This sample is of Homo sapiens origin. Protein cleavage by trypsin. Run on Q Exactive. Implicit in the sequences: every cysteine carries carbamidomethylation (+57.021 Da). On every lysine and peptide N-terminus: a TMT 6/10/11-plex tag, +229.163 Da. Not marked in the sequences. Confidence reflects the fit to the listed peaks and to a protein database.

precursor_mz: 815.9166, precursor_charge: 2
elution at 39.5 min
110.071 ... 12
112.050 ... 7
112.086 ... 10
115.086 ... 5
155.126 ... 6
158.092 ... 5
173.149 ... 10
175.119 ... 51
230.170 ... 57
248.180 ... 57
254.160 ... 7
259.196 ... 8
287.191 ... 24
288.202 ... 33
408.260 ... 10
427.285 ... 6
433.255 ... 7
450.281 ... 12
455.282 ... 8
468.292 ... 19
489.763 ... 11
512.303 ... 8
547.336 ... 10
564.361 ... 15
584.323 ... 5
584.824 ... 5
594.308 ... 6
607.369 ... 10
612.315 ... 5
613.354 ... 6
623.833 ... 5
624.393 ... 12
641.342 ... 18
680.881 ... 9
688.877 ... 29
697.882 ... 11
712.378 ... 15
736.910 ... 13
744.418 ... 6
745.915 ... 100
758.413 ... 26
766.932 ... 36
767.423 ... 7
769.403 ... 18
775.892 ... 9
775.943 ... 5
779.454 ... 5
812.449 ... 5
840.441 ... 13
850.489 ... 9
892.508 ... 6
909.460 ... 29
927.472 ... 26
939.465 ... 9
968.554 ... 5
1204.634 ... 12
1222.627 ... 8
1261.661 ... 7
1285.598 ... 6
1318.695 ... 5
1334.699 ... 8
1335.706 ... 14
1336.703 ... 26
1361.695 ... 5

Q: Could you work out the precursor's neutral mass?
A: Take the m/z, subtract 1.00728, multiply what remains by 2, and you get 1629.819 Da.

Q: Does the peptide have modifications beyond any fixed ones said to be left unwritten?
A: Yes, phosphorylation on S9.

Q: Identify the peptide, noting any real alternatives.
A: GPAGEAGAS(ph)PPVRR (confident)

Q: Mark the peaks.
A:
- y1, 175.119
- y5, 624.393
- b1, 287.191
- b3, 455.282
- b4, 512.303
- b5, 641.342
- b6, 712.378
- b7, 769.403
- b8, 840.441
- y1-NH3, 158.092
- y5-NH3, 607.369
- y9-H3PO4, 892.508
- y13-H3PO4++, 623.833
- b9-H3PO4, 909.460
- a1, 259.196
- a3, 427.285
- a5, 613.354
- a8, 812.449
- precursor-H3PO4++, 766.932
- int. PPVR, 450.281
- immonium R-NH3, 112.086
- intact tag, 230.170

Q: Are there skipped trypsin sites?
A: Yes: after R13 (1 in all).

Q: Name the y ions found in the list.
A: y1 and y5.

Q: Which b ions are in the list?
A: b1, b3, b4, b5, b6, b7 and b8.